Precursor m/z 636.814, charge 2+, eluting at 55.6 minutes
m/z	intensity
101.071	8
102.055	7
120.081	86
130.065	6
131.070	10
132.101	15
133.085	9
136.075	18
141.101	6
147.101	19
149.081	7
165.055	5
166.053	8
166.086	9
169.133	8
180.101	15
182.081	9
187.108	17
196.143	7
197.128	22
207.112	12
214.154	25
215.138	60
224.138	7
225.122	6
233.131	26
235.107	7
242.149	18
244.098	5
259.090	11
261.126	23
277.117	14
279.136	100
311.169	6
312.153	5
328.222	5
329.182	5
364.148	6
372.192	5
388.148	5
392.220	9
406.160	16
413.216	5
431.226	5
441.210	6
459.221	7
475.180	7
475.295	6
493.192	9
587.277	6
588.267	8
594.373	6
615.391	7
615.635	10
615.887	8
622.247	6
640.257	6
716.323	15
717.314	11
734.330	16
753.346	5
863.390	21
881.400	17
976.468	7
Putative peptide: QLSFEEFIM[Oxidation]L
Conf.: high, 99%
Modifications: oxidation on M9
Formula: C59H89N11O18S
Monoisotopic mass: 1271.6108 Da
Matched intensity: 65%
Protein: Protein S100-A9 (S100A9, P06702)
Observed mass: 1271.613 Da
Peptide ends: one end was not made by the enzyme
Residues the ladder does not order: Q1-L2, F4-E6
Peaks accounted for: 279.136 y2, 120.081 immonium F, 215.138 y2-CH4SO, 214.154 a2, 261.126 y2-H2O, 863.390 b7-H2O, 242.149 b2, 881.400 b7, 406.160 internal-FEE, 734.330 b6, 716.323 b6-H2O, 132.101 y1, 277.117 internal-FE, 207.112 internal-SF-CO, 259.090 internal-EE, 392.220 y3, 493.192 internal-SFEE, 588.267 b5-NH3, 101.071 a1, 235.107 internal-SF, 976.468 b8-H2O, 224.138 b2-H2O, 459.221 b4-NH3, 102.055 immonium E, 587.277 b5-H2O, 364.148 internal-SFE, 311.169 b3-H2O, 225.122 b2-NH3, 388.148 internal-FEE-H2O, 312.153 b3-NH3, 329.182 b3, 328.222 y3-CH4SO

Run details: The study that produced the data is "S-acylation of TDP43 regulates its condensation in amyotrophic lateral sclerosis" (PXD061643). Species: Homo sapiens. Proteins were cut into peptides with trypsin. Spectra from Q Exactive, fragmentation method HCD.